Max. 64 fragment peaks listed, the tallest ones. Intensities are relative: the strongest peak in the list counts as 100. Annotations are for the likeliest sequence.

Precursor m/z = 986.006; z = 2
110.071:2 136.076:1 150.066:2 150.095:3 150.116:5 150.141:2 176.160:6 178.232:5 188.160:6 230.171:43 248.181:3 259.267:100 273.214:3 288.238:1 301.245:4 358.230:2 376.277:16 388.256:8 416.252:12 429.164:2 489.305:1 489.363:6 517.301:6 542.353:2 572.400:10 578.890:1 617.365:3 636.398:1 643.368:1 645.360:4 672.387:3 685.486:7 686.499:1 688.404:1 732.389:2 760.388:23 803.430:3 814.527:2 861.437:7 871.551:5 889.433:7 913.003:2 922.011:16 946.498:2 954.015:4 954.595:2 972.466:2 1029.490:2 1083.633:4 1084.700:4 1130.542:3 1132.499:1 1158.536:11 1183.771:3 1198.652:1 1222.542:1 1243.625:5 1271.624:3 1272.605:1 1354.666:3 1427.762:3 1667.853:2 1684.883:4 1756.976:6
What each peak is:
376.277	y1
489.363	y2
636.398	y3
416.252	b1
517.301	b2
645.360	b3
760.388	b4
889.433	b5
1222.542	b8
572.400	y3-64
685.486	y4-64
814.527	y5-64
871.551	y6-64
972.466	b6-64
1029.490	b7-64
1158.536	b8-64
1271.624	b9-64
388.256	a1
489.305	a2
617.365	a3
732.389	a4
861.437	a5
954.015	p-64^2
230.171	intact tag
Top candidate: [TMT6plex]-WTQDEM[Oxidation]GEIM[Oxidation]IK[TMT6plex]
Match confidence: 0.99
Close rivals: none
Formula: C80[13C]8H141N17[15N]2O27S2; Theoretical neutral mass: 1969.9895 Da; From protein: Glycine betaine-binding protein OpuAC (opuAC, P46922); Protein positions: 144-155; Taxon: Bacillus subtilis; Precursor neutral mass: 1969.997 Da; Residues whose order the peaks leave open: M6-E8

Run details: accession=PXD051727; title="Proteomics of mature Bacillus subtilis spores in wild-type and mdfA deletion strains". Sample origin: Bacillus subtilis PY79. Experimental condition: strain: PY79; material: mature spores; extract: high pH reversed-phase peptide fraction; fraction: 3. Protease for the digest: trypsin. Tandem mass spectra were obtained on Orbitrap Fusion.